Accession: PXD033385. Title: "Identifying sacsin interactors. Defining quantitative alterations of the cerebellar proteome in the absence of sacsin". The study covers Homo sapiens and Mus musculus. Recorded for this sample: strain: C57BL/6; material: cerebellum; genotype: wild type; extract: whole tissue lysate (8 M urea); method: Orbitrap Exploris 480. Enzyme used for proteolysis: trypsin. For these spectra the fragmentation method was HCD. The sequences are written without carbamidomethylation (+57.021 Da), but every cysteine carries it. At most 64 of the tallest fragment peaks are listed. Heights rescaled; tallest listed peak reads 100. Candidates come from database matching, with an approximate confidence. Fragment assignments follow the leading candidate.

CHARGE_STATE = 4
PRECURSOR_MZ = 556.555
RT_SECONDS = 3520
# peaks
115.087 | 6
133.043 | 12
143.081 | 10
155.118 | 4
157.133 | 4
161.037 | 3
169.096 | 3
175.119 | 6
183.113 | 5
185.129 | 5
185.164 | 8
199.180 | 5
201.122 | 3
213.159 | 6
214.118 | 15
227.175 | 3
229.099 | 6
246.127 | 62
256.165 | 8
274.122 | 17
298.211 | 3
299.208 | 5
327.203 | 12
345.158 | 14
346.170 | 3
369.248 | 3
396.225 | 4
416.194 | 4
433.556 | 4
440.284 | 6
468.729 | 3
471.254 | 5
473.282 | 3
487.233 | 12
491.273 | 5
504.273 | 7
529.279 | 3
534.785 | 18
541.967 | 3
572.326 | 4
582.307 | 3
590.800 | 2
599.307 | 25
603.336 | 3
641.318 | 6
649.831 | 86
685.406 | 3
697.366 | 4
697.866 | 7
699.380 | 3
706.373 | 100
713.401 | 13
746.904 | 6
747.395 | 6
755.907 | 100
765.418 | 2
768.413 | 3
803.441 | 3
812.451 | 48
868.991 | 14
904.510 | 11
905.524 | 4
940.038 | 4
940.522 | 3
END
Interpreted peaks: y1 = 175.119 | y4 = 473.282 | y7 = 768.413 | y9^2+ = 491.273 | y10^2+ = 534.785 | y11^2+ = 599.307 | y12^2+ = 649.831 | y12^3+ = 433.556 | y13^2+ = 706.373 | y13^3+ = 471.254 | y14^2+ = 755.907 | y14^3+ = 504.273 | y15^2+ = 812.451 | y15^3+ = 541.967 | y16^2+ = 868.991 | y17^2+ = 904.510 | y17^3+ = 603.336 | b2 = 274.122 | b3 = 345.158 | b4 = 416.194 | b5 = 487.233 | b7 = 713.401 | y12-NH3^2+ = 641.318 | y13-H2O^2+ = 697.366 | y13-NH3^2+ = 697.866 | y14-H2O^2+ = 746.904 | y14-NH3^2+ = 747.395 | y15-H2O^2+ = 803.441 | b6-H2O = 582.307 | a1 = 133.043 | a2 = 246.127 | a7 = 685.406 | internal AA-CO = 115.087 | internal AA = 143.081 | internal LA-CO = 157.133 | internal LA = 185.129 | internal IV-CO = 185.164 | internal LI-CO = 199.180 | internal IV = 213.159 | internal AAA = 214.118 | internal LI = 227.175 | internal LAA = 256.165 | internal ALI = 298.211 | internal LAAA = 327.203 | internal AALI = 369.248
Ranked matches: {"CLAAALIVLTESGRSAHQVAR": "99%"}
Modified residues: only the fixed ones
Molecular formula: C94H163N31O29S
Theoretical neutral mass: 2222.1954 Da
Explained intensity: 91%
Cleavages seen: 14 of 20
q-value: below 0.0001
Neutral mass: 2222.191 Da
Order taken from the database: C1-L2, G13-R14, S15-H17, Q18-A20